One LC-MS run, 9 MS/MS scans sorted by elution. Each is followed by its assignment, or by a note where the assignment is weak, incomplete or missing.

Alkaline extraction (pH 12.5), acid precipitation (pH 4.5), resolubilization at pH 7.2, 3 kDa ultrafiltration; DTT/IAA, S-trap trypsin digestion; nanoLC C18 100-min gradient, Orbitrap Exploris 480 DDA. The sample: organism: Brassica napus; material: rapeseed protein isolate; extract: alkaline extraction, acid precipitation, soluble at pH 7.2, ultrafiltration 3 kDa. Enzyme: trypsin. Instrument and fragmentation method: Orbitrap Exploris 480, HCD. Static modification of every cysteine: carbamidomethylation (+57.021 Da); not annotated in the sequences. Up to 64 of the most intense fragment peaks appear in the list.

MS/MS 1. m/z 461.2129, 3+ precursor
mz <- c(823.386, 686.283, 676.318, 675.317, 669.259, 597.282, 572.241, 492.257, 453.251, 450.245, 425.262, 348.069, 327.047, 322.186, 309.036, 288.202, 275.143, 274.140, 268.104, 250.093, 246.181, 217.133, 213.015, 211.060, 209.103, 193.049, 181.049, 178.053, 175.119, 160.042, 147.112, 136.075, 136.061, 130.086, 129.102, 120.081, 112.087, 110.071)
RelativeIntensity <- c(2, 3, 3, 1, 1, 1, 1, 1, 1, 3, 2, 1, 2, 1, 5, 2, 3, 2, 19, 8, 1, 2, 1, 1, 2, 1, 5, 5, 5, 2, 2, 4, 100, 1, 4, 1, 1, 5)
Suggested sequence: AHIQM[+15.9949]VNDN[-17.0265]GQR (unlikely, 20%); or AHIQM[+15.9949]VNDNGQ[-17.0265]R (unlikely, 10%); or AHIQM[+15.9949]VN[-17.0265]DNGQR (unlikely, 5%)
Ion assignments, assuming the first: 175.119 (y1 +R), 572.241 (y5), 686.283 (y6 +N), 209.103 (b2 +AH), 322.186 (b3 +I), 450.245 (b4 +Q), 597.282 (b5 +M[+15.9949]), 669.259 (y6-NH3), 110.071 (immonium H), 112.087 (immonium R-NH3)

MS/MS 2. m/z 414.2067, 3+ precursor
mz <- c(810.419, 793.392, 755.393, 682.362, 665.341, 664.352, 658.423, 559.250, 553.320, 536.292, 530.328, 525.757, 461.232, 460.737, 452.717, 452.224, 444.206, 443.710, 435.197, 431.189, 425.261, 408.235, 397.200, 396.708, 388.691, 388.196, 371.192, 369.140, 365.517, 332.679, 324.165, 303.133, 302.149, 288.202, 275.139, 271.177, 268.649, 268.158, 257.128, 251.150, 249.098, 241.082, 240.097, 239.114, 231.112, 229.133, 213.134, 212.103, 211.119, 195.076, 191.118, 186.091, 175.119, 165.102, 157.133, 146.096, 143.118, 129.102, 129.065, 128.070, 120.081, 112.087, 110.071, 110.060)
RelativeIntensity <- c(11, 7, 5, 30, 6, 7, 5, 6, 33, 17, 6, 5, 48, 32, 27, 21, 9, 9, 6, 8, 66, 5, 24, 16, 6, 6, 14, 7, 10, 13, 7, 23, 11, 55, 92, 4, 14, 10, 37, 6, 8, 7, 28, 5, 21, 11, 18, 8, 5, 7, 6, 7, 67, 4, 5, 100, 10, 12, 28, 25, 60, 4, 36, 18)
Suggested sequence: [+26.0157]-EFQQEQHLR (probable, 90%)
Mass error: -1.1 ppm
Ion assignments: 175.119 (y1 +R), 288.202 (y2 +L), 425.261 (y3 +H), 213.134 (y3²⁺), 553.320 (y4 +Q), 682.362 (y5 +E), 810.419 (y6 +Q), 303.133 (b2 +[+26.0157]-EF), 431.189 (b3 +Q), 559.250 (b4 +Q), 271.177 (y2-NH3), 408.235 (y3-NH3), 536.292 (y4-NH3), 268.649 (y4-NH3²⁺), 664.352 (y5-H2O), 665.341 (y5-NH3), 332.679 (y5-H2O²⁺), 793.392 (y6-NH3), 396.708 (y6-H2O²⁺), 397.200 (y6-NH3²⁺), 460.737 (y7-H2O²⁺), 461.232 (y7-NH3²⁺), 128.070 (a1), 275.139 (a2), 251.150 (internal HL), 110.071 (immonium H), 112.087 (immonium R-NH3), 120.081 (immonium F)

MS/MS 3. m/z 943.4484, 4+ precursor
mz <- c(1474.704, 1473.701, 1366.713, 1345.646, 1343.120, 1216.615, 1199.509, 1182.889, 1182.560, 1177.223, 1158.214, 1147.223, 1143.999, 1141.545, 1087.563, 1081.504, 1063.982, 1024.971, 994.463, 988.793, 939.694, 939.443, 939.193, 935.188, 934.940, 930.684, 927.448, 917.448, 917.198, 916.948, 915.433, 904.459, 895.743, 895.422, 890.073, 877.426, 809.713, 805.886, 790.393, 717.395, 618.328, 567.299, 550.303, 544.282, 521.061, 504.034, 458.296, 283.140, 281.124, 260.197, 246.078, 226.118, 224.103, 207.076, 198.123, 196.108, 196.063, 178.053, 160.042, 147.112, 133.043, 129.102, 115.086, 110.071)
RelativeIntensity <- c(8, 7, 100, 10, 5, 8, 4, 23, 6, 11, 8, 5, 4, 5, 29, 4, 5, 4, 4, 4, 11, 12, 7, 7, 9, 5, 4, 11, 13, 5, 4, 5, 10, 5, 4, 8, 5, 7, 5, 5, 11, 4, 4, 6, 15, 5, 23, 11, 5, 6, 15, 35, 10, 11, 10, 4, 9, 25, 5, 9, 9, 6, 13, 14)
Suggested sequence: PQGP[+15.9949]QQRPPLLQQCCNELHQEEPLCVCPTLK (unlikely, 25%); or PQGPQQRP[+15.9949]PLLQQCCNELHQEEPLCVCPTLK (unlikely, 15%); or PQGPQQRPP[+15.9949]LLQQCCNELHQEEPLCVCPTLK (unlikely, 15%)
Ion assignments, assuming the first: 147.112 (y1 +K), 260.197 (y2 +L), 458.296 (y4 +PT), 618.328 (y5 +C), 717.395 (y6 +V), 877.426 (y7 +C), 1087.563 (y9 +PL), 544.282 (y9²⁺), 1216.615 (y10 +E), 1345.646 (y11 +E), 1473.701 (y12 +Q), 805.886 (y13²⁺ +H), 1063.982 (y17²⁺), 1143.999 (y18²⁺ +C), 1182.560 (y29³⁺), 226.118 (b2 +PQ), 283.140 (b3 +G), 129.102 (y1-H2O), 1199.509 (y19-NH3²⁺), 790.393 (b7-H2O), 198.123 (a2), 939.193 (precursor-NH3⁴⁺), 110.071 (immonium H), 133.043 (immonium C(cam)), 939.443 (precursor-NH3⁴⁺ M+1), 939.694 (precursor-NH3⁴⁺ M+2), 1182.889 (y29³⁺ M+1), 1474.704 (y12 M+1)

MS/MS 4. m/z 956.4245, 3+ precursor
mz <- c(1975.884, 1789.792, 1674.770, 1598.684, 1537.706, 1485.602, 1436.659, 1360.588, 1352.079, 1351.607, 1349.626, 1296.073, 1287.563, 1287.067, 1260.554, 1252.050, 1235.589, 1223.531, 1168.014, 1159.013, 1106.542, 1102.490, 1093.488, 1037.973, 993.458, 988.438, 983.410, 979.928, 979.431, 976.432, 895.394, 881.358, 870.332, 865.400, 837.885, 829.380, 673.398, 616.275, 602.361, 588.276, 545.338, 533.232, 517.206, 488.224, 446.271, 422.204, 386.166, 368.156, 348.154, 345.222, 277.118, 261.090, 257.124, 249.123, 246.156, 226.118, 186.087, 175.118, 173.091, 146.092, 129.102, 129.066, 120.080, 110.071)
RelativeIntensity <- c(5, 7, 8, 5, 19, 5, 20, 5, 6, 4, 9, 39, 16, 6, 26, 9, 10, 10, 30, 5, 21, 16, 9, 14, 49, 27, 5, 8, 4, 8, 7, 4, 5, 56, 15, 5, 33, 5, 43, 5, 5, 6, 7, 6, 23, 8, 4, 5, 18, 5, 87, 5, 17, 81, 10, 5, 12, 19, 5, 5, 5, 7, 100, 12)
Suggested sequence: unidentified

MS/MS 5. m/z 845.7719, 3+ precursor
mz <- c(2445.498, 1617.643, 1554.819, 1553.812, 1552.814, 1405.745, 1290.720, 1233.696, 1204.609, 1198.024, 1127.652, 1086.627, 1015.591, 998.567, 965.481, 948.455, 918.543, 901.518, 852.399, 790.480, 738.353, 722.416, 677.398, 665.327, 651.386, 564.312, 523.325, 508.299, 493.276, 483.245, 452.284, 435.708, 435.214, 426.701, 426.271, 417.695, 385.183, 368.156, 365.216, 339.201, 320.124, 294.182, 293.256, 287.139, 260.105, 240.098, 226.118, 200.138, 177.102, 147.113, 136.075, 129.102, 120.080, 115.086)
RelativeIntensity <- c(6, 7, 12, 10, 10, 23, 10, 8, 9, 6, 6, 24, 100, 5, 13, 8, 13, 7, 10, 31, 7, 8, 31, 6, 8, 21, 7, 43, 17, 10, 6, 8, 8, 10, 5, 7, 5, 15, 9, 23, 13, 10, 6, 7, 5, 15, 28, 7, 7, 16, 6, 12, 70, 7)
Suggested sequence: QQQKQNNIFN[+0.9840]GFAPQILAQAFK with an M+1 precursor (possible, 45%); or QQQKQNN[+0.9840]IFN[+0.9840]GFAPQILAQAFK (unlikely, 20%); or QQQKQN[+0.9840]NIFN[+0.9840]GFAPQILAQAFK (unlikely, 15%)
Ion assignments, assuming the first: 147.113 (y1 +K), 294.182 (y2 +F), 365.216 (y3 +A), 493.276 (y4 +Q), 564.312 (y5 +A), 677.398 (y6 +L), 339.201 (y6²⁺), 790.480 (y7 +I), 918.543 (y8 +Q), 1015.591 (y9 +P), 508.299 (y9²⁺), 1086.627 (y10 +A), 1233.696 (y11 +F), 1290.720 (y12 +G), 1405.745 (y13 +N[+0.9840]), 1552.814 (y14 +F), 385.183 (b3 +QQQ), 435.214 (b7²⁺), 129.102 (y1-H2O), 901.518 (y8-NH3), 998.567 (y9-NH3), 240.098 (b2-NH3), 368.156 (b3-NH3), 738.353 (b6-NH3), 852.399 (b7-NH3), 426.701 (b7-NH3²⁺), 965.481 (b8-NH3), 483.245 (b8-NH3²⁺), 226.118 (internal PQ), 320.124 (internal FN[+0.9840]G), 426.271 (internal QILA), 452.284 (internal PQIL), 523.325 (internal PQILA), 651.386 (internal PQILAQ), 120.080 (immonium F), 1553.812 (y14 M+1), 1554.819 (y14 M+2)

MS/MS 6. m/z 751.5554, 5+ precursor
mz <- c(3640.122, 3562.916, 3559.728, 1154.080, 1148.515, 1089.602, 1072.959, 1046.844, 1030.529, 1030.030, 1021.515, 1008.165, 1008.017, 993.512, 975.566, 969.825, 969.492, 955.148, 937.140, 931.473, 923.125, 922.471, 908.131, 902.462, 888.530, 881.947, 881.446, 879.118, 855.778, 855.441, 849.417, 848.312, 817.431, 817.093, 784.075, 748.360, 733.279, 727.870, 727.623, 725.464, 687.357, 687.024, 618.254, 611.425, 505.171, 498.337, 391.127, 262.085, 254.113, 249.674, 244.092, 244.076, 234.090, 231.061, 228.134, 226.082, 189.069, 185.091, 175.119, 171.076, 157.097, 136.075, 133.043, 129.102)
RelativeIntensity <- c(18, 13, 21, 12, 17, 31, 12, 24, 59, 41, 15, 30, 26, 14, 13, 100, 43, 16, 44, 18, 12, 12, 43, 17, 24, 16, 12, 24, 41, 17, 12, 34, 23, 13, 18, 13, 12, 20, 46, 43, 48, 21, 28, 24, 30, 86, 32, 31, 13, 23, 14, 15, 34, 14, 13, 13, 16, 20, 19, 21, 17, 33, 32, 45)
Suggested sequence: not identified

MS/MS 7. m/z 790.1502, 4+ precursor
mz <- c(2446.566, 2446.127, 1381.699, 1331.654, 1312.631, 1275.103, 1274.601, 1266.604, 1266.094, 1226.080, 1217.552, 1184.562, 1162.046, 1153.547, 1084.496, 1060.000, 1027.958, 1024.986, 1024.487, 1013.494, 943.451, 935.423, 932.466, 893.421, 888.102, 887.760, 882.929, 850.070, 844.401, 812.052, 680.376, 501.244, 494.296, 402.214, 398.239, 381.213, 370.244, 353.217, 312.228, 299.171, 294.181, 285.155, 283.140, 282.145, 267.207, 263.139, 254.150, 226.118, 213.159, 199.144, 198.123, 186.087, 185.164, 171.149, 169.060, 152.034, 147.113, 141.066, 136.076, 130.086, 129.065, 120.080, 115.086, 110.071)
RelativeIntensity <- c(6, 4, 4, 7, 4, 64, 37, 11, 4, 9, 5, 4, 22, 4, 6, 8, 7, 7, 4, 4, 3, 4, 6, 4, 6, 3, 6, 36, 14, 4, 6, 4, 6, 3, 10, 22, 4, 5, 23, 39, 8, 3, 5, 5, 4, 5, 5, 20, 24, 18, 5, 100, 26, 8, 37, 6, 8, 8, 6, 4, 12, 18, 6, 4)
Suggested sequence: not identified

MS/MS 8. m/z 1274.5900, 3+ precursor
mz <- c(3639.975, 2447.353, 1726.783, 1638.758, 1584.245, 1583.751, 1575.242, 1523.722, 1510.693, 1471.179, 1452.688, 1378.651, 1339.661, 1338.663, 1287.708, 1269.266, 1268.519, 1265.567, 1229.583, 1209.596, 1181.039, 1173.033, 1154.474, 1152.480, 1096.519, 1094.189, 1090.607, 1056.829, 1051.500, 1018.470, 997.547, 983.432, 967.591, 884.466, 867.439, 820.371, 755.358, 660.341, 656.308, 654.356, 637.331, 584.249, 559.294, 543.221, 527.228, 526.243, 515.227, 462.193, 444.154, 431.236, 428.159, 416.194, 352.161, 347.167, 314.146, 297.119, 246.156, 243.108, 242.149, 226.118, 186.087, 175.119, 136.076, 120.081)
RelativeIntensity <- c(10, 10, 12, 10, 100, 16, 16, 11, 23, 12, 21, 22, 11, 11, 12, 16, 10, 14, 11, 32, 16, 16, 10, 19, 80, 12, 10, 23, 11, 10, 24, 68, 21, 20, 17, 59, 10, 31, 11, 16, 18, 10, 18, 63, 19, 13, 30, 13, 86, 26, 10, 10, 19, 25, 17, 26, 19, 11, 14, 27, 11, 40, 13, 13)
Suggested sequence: unknown

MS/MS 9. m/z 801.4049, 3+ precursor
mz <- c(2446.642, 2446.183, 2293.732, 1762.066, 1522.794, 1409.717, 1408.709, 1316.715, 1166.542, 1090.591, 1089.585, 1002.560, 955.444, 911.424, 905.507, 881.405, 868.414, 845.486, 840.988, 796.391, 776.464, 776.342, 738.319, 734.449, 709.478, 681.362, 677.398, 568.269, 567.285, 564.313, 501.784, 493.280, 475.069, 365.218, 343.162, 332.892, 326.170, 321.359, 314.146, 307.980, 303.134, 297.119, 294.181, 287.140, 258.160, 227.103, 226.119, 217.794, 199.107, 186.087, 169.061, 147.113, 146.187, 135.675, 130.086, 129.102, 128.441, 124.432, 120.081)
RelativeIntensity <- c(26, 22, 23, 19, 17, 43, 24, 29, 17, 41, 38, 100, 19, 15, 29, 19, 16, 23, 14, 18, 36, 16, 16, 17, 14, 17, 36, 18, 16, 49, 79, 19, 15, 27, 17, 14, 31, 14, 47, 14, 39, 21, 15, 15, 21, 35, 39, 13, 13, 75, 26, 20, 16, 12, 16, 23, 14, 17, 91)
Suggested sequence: GQQPQN[+0.9840]NILN[+0.9840]GFSPEVLAQAFK (possible, 50%); or GQQPQNN[+0.9840]ILN[+0.9840]GFSPEVLAQAFK (unlikely, 35%); or GQQPQ[+0.9840]NNILN[+0.9840]GFSPEVLAQAFK (unlikely, 15%)
Ion assignments, assuming the first: 147.113 (y1 +K), 294.181 (y2 +F), 365.218 (y3 +A), 493.280 (y4 +Q), 564.313 (y5 +A), 677.398 (y6 +L), 776.464 (y7 +V), 905.507 (y8 +E), 1002.560 (y9 +P), 501.784 (y9²⁺), 1089.585 (y10 +S), 1408.709 (y13 +N[+0.9840]GF), 186.087 (b2 +GQ), 314.146 (b3 +Q), 881.405 (b8), 1166.542 (b11 +LN[+0.9840]G), 129.102 (y1-H2O), 130.086 (y1-NH3), 169.061 (b2-NH3), 297.119 (b3-NH3), 199.107 (internal PE-CO), 226.119 (internal QP), 227.103 (internal PE), 326.170 (internal PEV), 343.162 (internal N[+0.9840]NI), 568.269 (internal PQN[+0.9840]NI), 120.081 (immonium F), 1090.591 (y10 M+1)